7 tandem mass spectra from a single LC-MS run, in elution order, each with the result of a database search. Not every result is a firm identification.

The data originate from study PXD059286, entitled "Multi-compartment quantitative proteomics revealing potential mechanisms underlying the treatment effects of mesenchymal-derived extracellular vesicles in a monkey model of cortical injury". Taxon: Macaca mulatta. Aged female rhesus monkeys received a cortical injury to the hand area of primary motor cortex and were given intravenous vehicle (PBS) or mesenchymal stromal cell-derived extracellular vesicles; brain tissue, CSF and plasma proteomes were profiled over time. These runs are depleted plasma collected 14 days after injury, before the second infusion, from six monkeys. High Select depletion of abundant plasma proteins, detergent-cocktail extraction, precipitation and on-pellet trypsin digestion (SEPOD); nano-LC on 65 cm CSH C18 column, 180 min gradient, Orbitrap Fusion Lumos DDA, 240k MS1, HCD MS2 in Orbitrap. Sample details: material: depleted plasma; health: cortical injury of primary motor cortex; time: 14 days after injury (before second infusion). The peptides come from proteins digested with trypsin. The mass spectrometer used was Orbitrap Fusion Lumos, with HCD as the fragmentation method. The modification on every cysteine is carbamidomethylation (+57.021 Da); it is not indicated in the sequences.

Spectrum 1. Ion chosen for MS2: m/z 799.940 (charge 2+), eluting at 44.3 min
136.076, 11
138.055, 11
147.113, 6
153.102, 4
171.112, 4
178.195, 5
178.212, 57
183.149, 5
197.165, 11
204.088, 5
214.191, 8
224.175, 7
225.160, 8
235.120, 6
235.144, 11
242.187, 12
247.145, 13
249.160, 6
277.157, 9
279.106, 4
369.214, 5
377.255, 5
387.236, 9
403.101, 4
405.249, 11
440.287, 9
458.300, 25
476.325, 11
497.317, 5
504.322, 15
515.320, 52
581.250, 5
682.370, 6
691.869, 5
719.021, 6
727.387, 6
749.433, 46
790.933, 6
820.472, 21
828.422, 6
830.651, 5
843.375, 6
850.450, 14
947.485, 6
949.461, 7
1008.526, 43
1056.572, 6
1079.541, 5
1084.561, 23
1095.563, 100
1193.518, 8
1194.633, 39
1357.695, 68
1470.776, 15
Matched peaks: none made
Rank 1: unidentified
Precursor neutral mass: 1597.865 Da

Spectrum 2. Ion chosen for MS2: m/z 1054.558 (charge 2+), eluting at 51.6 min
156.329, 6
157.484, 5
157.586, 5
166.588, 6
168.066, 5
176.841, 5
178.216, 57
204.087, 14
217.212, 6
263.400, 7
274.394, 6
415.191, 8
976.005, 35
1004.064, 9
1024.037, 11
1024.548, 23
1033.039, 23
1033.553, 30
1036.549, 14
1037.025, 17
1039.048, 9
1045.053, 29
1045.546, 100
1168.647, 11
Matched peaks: none made
Rank 1: not identified
Precursor neutral mass: 2107.101 Da

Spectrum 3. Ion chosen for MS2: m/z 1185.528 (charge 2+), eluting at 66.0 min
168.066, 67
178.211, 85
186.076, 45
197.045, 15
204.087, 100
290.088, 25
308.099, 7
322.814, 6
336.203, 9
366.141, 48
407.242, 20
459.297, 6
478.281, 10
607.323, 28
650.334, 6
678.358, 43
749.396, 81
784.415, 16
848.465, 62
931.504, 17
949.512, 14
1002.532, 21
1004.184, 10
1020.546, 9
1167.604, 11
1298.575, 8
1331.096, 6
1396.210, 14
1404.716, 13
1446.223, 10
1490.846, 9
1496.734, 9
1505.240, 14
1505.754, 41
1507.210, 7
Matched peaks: none made
Rank 1: unknown
Precursor neutral mass: 2369.041 Da

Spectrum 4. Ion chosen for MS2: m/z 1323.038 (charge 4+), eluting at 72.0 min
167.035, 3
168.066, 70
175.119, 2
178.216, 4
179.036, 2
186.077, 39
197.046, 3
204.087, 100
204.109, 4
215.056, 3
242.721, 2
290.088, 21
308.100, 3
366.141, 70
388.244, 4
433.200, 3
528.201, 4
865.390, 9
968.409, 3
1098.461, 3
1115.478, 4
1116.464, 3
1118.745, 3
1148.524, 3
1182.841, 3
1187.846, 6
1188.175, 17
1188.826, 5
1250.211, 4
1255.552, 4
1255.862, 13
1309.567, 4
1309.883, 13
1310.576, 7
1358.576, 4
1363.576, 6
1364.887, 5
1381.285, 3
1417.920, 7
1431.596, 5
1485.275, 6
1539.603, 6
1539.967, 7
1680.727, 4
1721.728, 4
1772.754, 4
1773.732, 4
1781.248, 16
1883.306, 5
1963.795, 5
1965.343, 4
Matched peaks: none made
Rank 1: no reliable match
Precursor neutral mass: 5288.123 Da

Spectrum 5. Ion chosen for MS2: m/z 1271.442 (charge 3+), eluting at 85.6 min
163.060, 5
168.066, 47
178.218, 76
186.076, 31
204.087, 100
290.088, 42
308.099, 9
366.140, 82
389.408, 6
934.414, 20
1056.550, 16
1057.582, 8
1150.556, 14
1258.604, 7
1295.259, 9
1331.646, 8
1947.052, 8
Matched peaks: none made
Rank 1: none found
Precursor neutral mass: 3811.304 Da

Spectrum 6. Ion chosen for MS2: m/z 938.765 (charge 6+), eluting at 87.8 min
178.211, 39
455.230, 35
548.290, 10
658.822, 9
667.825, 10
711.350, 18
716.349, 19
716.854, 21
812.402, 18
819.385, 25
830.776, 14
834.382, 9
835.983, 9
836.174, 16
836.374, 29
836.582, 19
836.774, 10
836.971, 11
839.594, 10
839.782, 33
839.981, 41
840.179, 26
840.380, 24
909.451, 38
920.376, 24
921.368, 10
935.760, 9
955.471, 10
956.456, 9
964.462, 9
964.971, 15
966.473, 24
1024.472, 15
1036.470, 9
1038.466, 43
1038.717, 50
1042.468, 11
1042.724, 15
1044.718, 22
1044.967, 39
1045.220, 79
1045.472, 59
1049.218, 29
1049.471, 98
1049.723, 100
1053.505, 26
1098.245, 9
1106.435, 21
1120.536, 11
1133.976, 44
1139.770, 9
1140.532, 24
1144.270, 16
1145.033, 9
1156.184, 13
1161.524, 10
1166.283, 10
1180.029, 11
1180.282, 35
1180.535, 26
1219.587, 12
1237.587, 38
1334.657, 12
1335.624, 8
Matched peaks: none made
Rank 1: unassigned
Precursor neutral mass: 5626.546 Da

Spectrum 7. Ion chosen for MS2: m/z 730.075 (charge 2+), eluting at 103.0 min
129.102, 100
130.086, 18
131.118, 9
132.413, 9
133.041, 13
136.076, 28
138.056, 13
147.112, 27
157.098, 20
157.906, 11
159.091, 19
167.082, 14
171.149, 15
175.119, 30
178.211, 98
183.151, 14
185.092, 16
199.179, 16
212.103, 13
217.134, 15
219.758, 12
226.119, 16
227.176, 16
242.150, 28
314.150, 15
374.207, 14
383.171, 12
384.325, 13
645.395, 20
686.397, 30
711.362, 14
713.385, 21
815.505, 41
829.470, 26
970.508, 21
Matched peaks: none made
Rank 1: no reliable match
Precursor neutral mass: 1458.135 Da